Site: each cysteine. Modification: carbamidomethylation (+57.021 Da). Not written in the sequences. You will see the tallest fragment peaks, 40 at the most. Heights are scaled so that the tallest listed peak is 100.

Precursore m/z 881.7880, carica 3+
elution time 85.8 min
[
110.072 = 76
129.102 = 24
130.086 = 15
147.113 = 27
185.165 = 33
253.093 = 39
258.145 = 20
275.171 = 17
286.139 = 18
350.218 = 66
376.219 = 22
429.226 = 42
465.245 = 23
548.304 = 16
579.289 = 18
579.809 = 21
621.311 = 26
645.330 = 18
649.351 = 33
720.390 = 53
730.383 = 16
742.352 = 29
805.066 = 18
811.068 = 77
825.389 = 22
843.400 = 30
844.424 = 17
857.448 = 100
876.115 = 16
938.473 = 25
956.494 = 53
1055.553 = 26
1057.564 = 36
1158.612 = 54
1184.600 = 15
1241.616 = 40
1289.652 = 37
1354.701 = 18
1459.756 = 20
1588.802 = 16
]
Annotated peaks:
ion	m/z
y1 +K	147.11
y2 +Q	275.17
y3 +T	376.22
y5 +TA	548.30
y6 +T	649.35
y7 +A	720.39
y8 +H	857.45
y8^2	429.23
y10 +TV	1057.56
y11 +T	1158.61
y11^2	579.81
y12 +M	1289.65
y12^2	645.33
y14 +GL	1459.76
y14^2	730.38
y15 +E	1588.80
y22^3	811.07
b3 +VIH	350.22
b4 +D	465.25
b5 +N	579.29
b6 +Y	742.35
b7 +T	843.40
b9 +IV	1055.55
b10 +E	1184.60
b11 +G	1241.62
b11^2	621.31
b12 +L	1354.70
b15^2 +MTT	844.42
y1-18	129.10
y1-17	130.09
y2-17	258.15
b7-18	825.39
b8-18	938.47
a2	185.17
precursor-17^3	876.12
internal-HD	253.09
internal-VEG	286.14
immonium H	110.07
Assignment: VIHDNYTIVEGLMTTVHATTATQK
ID confidence: secure
Alternatives: -
PTMs: none
Formula: C115H187N31O38S
Mass error: +1.8 ppm
Matched intensity: 94%
Bond coverage: 20 of 23
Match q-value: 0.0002
Residues the ladder does not order: V1-I2, I8-V9, T20-A21

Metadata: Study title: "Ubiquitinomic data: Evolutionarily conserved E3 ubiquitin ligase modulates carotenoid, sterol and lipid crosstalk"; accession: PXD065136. Organism of origin: Phaffia rhodozyma. Recorded for this sample: strain: CBS 6938; genotype: wild type; material: cells; time: 12 h culture; extract: K-ε-GG ubiquitin remnant peptide enrichment. Proteins were proteolysed with trypsin. Which instrument and fragmentation? Q Exactive HF-X and HCD.